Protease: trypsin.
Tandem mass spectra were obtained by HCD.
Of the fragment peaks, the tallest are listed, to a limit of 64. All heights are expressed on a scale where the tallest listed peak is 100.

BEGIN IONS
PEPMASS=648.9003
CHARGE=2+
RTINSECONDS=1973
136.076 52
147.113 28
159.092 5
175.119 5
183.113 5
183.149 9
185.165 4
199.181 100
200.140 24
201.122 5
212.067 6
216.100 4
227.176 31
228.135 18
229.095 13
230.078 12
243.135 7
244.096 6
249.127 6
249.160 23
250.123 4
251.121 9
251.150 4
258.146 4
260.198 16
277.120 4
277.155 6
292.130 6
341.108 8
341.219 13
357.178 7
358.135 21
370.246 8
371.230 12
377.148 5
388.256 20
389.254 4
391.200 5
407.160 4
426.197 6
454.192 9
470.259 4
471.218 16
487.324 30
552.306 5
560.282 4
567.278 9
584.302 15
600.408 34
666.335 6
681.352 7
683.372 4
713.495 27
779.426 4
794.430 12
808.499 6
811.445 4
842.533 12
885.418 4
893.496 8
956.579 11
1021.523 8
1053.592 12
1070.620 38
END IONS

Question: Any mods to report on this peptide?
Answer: Modifications to report: none.

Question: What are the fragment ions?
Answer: 147.11 [y1 +K] | 260.20 [y2 +L] | 388.26 [y3 +Q] | 487.32 [y4 +V] | 600.41 [y5 +I] | 713.50 [y6 +I] | 842.53 [y7 +E] | 956.58 [y8 +N] | 1070.62 [y9 +N] | 227.18 [b2 +LI] | 341.22 [b3 +N] | 584.30 [b5 +NE] | 370.25 [y3-H2O] | 371.23 [y3-NH3] | 1053.59 [y9-NH3] | 567.28 [b5-NH3] | 199.18 [a2] | 200.14 [internal IN-CO] | 228.14 [internal IN] | 229.10 [internal NN] | 243.14 [internal EI] | 357.18 [internal NEI] | 358.14 [internal NNE] | 470.26 [internal NEII] | 471.22 [internal INNE]

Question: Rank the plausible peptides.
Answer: LINNEIIVQLK
Certainty: very high, 99%

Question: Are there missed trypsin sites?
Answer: Missed sites: 0.

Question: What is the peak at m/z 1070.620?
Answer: The identity of the m/z 1070.620 peak is y9: the last 9 residues (NNEIIVQLK), charge 1+.

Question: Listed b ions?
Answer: b2, b3 and b5.

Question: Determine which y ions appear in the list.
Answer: y1, y2, y3, y4, y5, y6, y7, y8 and y9.